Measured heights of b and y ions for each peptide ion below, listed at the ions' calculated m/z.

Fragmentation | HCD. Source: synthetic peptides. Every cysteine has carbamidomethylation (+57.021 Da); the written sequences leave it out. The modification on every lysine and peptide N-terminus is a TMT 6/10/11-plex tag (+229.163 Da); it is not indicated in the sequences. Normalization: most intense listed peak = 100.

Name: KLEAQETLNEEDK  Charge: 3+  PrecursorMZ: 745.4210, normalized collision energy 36
579.350|100.0 b6++
629.874|83.0 b7++
376.276|65.0 y1
514.829|57.0 b5++
415.281|52.0 b3++
863.431|46.0 y5
620.345|38.0 y3
491.303|30.0 y2
749.388|27.0 y4
450.800|23.0 b4++
743.438|18.0 b9++
976.515|17.0 y6
686.416|16.0 b8++
829.555|15.0 b3
587.428|14.0 b1
1077.562|13.0 y7
900.592|11.0 b4
1157.693|11.0 b6
1028.651|10.0 b5
294.218|9.0 b1++
350.760|7.0 b2++
1258.741|7.0 b7
807.959|6.0 b10++
1206.605|6.0 y8
700.512|5.0 b2
929.994|5.0 b12++
1405.701|3.0 y10
872.480|2.0 b11++
1334.664|2.0 y9
1371.825|2.0 b8
1485.868|1.0 b9
1534.743|1.0 y11

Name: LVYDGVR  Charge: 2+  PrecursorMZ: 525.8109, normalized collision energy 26
331.209|100.0 y3
720.413|93.0 b4
175.119|18.0 y1
876.503|15.0 b6
777.434|12.0 b5
343.254|8.0 b1
708.367|8.0 y6
442.323|6.0 b2
609.299|4.0 y5
605.386|3.0 b3

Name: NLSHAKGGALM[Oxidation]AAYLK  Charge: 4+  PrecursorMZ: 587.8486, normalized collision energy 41
432.259|100.0 b9+++
376.276|81.0 y1
408.580|68.0 b8+++
489.360|58.0 y2
652.423|47.0 y3
469.954|44.0 b10+++
647.885|39.0 b9++
518.966|30.0 b11+++
544.329|24.0 b3
704.427|24.0 b10++
341.198|20.0 b4++
612.367|17.0 b8++
723.460|15.0 y4
370.566|14.0 b6+++
794.497|12.0 y5
389.573|10.0 b7+++
555.345|9.0 b6++
457.297|8.0 b2
777.945|8.0 b11++
344.213|7.0 b1
376.716|7.0 b5++
681.388|7.0 b4
542.645|4.0 b12+++
583.856|4.0 b7++
631.366|4.0 y14+++
752.425|3.0 b5
813.464|3.0 b12++
563.331|2.0 y8++
566.324|2.0 b13+++
245.184|1.0 y2++
602.355|1.0 y13+++
658.373|1.0 b15+++
848.982|1.0 b13++

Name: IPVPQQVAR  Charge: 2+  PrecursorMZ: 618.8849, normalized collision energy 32
894.516|100.0 y8
343.254|50.0 b1
539.375|12.0 b3
698.394|10.0 y6
175.119|6.0 y1
349.701|3.0 y6++
764.487|3.0 b5
797.463|2.0 y7
892.545|2.0 b6
1062.651|2.0 b8
440.307|1.0 b2
991.614|1.0 b7

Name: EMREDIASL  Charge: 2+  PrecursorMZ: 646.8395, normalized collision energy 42
445.716|100.0 b5++
219.134|12.0 y2
359.213|10.0 b1
132.102|8.0 y1
490.253|7.0 b2
502.258|7.0 b6++
537.776|6.0 b7++
890.424|6.0 b5
388.202|5.0 b4++
581.292|4.0 b8++
934.466|4.0 y8
1003.508|1.0 b6

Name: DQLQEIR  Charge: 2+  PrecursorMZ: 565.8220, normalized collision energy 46
473.256|100.0 b2
175.119|81.0 y1
288.203|68.0 y2
345.197|52.0 b1
586.340|48.0 b3
714.398|34.0 b4
786.447|26.0 y6
843.441|13.0 b5
658.388|6.0 y5
417.246|5.0 y3
545.304|5.0 y4

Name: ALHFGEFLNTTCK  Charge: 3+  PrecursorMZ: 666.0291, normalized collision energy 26
516.279|100.0 b7++
442.745|59.0 b6++
852.445|59.0 y5
572.821|54.0 b8++
629.843|51.0 b9++
637.354|47.0 y3
536.306|46.0 y2
738.402|37.0 y4
680.367|21.0 b10++
551.350|18.0 b3
965.529|15.0 y6
376.276|14.0 y1
378.224|10.0 b5++
884.483|9.0 b6
1031.551|8.0 b7
1144.635|8.0 b8
276.179|6.0 b3++
349.713|6.0 b4++
319.181|5.0 y3++
698.419|5.0 b4
730.890|5.0 b11++
1112.597|5.0 y7
414.291|4.0 b2
268.657|3.0 y2++
369.704|3.0 y4++
426.726|3.0 y5++
723.368|3.0 y10++
1258.678|3.0 b9
483.268|2.0 y6++
755.440|2.0 b5
1298.661|2.0 y9
556.802|1.0 y7++
621.323|1.0 y8++
810.906|1.0 b12++
1241.640|1.0 y8

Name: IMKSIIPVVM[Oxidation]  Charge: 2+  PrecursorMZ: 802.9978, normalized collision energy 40
516.338|100.0 b5++
572.880|82.0 b6++
265.122|28.0 y2
166.053|26.0 y1
918.585|16.0 b4
1031.669|12.0 b5
670.941|10.0 b8++
343.254|9.0 b1
461.243|9.0 y4
831.553|8.0 b3
621.406|7.0 b7++
1144.753|7.0 b6
474.295|5.0 b2
364.190|1.0 y3

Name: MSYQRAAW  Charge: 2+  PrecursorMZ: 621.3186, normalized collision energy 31
448.243|100.0 b2
881.426|96.0 y7
519.274|64.0 b7++
611.306|60.0 b3
739.365|43.0 b4
205.097|41.0 y1
361.211|34.0 b1
276.134|26.0 y2
483.755|25.0 b6++
794.394|24.0 y6
503.272|9.0 y4
631.331|9.0 y5
1037.540|7.0 b7

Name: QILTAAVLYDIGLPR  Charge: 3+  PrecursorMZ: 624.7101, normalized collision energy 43
555.361|100.0 y5
827.519|95.0 b6
756.482|68.0 b5
471.313|53.0 b2
685.445|47.0 b4
833.452|47.0 y7
442.277|46.0 y4
272.172|39.0 y2
670.388|39.0 y6
584.397|38.0 b3
358.229|36.0 b1
175.119|25.0 y1
946.536|23.0 y8
926.587|20.0 b7
385.256|14.0 y3
1045.604|5.0 y9
1039.671|3.0 b8
1116.641|2.0 y10

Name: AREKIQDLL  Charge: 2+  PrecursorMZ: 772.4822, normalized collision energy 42
650.393|100.0 b7++
592.879|19.0 b6++
586.351|17.0 b3
457.308|11.0 b2
472.308|10.0 b4++
301.207|9.0 b1
528.850|7.0 b5++
706.935|4.0 b8++
245.186|2.0 y2
544.332|2.0 y7++
958.613|2.0 y6
132.102|1.0 y1
1087.656|1.0 y7
1299.779|1.0 b7

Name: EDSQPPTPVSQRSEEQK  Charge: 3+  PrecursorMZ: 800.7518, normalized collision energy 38
856.462|100.0 y13++
689.330|96.0 b4
474.240|62.0 b2
964.008|27.0 y15++
561.272|22.0 b3
807.936|22.0 y12++
708.886|19.0 y10++
359.213|17.0 b1
504.334|17.0 y2
849.452|16.0 y5
376.276|13.0 y1
633.377|12.0 y3
984.484|12.0 b7
1021.521|9.0 y16++
1012.990|8.0 b16++
762.419|7.0 y4
948.960|7.0 b15++
884.439|5.0 b14++
920.492|5.0 y14++
503.280|4.0 y6++
610.825|4.0 y8++
759.410|4.0 y11++
776.402|4.0 b12++
1416.764|4.0 y10
567.309|3.0 y7++
660.359|2.0 y9++
819.918|2.0 b13++
1614.865|2.0 y12

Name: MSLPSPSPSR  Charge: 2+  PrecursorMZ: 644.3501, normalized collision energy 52
448.243|100.0 b2
361.211|71.0 b1
561.327|53.0 b3
175.119|51.0 y1
359.204|19.0 y3
543.289|15.0 y5
727.373|12.0 y7
745.412|8.0 b5
446.236|4.0 y4
658.380|4.0 b4
262.151|3.0 y2
630.321|3.0 y6
840.457|2.0 y8
927.489|2.0 y9

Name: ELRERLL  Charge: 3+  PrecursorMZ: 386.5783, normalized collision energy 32
400.261|100.0 y6++
359.213|87.7 b1
343.719|73.5 y5++
530.330|20.4 y4
314.703|14.3 b3++
132.102|12.2 y1
401.287|10.2 y3
379.224|8.2 b4++
472.297|8.2 b2
457.274|6.1 b5++
245.186|4.1 y2